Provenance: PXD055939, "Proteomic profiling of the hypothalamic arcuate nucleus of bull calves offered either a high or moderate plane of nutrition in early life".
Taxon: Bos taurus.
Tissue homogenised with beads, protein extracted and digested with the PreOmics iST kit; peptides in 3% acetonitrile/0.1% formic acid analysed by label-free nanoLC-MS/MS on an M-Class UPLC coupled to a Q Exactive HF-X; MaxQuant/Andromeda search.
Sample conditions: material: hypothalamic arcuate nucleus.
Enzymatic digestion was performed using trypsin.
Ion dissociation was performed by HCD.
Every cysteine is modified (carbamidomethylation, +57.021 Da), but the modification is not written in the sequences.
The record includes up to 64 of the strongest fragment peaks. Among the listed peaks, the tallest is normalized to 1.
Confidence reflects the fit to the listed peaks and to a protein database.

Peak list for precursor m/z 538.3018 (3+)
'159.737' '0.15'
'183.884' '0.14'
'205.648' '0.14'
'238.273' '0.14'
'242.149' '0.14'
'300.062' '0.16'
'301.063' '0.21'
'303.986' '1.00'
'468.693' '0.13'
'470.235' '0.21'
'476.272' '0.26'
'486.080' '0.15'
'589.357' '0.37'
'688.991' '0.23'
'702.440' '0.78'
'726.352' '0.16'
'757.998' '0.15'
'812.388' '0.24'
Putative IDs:
#1 LNQNLNDVLISLEK | 0.90
Elemental formula: C70H121N19O24
Error: +0.2 ppm
Bonds covered: 5 of 13
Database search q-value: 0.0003
Precursor neutral mass: 1611.884 Da
Peaks accounted for: b4 (470.235), y4 (476.272), y5 (589.357), y6 (702.440), b7 (812.388)